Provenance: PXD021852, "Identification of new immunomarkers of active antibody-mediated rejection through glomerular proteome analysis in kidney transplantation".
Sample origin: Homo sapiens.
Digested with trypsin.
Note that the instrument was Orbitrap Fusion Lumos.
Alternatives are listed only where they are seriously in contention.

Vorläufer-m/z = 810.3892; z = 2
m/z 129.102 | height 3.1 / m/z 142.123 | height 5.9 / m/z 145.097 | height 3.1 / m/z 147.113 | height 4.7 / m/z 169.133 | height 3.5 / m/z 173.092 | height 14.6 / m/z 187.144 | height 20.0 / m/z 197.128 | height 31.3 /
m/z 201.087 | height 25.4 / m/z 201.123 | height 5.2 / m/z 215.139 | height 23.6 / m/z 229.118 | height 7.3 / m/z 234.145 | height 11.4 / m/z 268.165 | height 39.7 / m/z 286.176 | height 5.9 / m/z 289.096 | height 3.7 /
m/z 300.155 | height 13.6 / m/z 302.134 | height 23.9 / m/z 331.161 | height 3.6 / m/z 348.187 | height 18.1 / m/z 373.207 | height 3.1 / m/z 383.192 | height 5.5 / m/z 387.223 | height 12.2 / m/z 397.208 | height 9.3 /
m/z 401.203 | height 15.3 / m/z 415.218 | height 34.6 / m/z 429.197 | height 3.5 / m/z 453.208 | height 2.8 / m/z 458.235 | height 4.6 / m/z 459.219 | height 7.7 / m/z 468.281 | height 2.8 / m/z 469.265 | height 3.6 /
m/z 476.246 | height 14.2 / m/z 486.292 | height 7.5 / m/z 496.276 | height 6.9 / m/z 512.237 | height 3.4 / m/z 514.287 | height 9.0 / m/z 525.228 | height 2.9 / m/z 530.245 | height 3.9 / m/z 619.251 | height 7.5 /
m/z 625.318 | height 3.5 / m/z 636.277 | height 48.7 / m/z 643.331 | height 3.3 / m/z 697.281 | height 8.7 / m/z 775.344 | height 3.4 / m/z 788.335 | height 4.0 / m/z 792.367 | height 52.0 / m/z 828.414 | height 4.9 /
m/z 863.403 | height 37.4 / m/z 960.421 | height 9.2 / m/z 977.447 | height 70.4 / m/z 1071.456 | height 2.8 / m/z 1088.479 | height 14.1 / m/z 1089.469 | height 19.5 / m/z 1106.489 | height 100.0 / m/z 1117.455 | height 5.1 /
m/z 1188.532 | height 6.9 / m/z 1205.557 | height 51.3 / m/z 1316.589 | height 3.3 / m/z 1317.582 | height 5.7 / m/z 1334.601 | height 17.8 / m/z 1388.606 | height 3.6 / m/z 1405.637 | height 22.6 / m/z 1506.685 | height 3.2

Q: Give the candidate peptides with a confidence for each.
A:
1. LTAEVENAK(fo)C(cam)QNSK | 0.90

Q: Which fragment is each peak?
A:
147.11	y1
234.15	y2
348.19	y3
476.25	y4
636.28	y5
792.37	y6
863.40	y7
977.45	y8
1106.49	y9
1205.56	y10
1334.60	y11
1405.64	y12
1506.69	y13
215.14	b2
286.18	b3
415.22	b4
514.29	b5
643.33	b6
828.41	b8
129.10	y1-H2O
331.16	y3-NH3
458.24	y4-H2O
459.22	y4-NH3
619.25	y5-NH3
775.34	y6-NH3
960.42	y8-NH3
1088.48	y9-H2O
1089.47	y9-NH3
1188.53	y10-NH3
1316.59	y11-H2O
1317.58	y11-NH3
1388.61	y12-NH3
197.13	b2-H2O
268.17	b3-H2O
397.21	b4-H2O
496.28	b5-H2O
625.32	b6-H2O
187.14	a2
387.22	a4
486.29	a5
145.10	int(TA-CO)
173.09	int(TA)
201.09	int(AE)
201.12	int(EV-CO)
229.12	int(EV)
289.10	int(C(cam)Q)
300.16	int(AEV)
302.13	int(TAE)
401.20	int(TAEV)
429.20	int(AEVE)

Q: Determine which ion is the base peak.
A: m/z 1106.489 is identified as y9, representing the last 9 residues (ENAKCQNSK), charge 1+.

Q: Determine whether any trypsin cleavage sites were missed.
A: None were missed.